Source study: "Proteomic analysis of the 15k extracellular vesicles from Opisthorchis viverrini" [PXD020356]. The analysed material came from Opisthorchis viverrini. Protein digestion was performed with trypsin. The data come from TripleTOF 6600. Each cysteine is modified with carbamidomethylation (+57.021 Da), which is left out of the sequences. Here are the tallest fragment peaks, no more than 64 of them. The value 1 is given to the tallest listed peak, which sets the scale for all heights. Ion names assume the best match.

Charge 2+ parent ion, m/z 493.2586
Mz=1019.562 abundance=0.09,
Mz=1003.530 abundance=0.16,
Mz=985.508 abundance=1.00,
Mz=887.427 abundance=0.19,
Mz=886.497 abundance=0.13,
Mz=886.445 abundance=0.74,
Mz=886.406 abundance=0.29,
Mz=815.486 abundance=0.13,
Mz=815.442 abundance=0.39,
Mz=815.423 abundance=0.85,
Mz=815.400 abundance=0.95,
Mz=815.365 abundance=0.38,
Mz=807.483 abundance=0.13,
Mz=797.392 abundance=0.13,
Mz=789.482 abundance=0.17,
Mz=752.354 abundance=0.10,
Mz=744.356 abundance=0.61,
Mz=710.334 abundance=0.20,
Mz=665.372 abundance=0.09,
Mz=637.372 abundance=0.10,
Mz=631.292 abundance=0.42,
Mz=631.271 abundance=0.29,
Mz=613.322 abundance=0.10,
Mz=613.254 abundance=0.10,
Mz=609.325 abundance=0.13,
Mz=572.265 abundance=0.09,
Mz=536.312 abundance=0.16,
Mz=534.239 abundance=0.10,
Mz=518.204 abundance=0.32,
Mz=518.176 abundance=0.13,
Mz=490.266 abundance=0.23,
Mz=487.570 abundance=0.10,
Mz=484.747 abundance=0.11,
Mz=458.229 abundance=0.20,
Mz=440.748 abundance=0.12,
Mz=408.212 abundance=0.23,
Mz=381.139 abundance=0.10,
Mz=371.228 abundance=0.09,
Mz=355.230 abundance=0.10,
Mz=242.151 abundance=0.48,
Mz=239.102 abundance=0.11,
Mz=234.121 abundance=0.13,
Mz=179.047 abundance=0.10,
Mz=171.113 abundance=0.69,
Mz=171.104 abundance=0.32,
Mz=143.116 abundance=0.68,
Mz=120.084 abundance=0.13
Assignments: a2+ (143.116) | b2+ (171.113) | y1+ (179.047) | b3+ (242.151) | b4+ (355.230) | y3+ (381.139) | y7++ (408.212) | parent-NH3++ (484.747) | y4+ (518.204) | y5+ (631.292) | y7-H2O+ (797.392) | b8+ (807.483) | y7+ (815.400) | y8+ (886.445)
Candidate peptides:
* VAALIHTTC 99%
Modified residues: only the fixed ones; Elemental formula: C42H72N12O13S; Error: -3.7 ppm; Explained intensity: 41%; Measured neutral mass: 984.503 Da; Residues the ladder does not order: none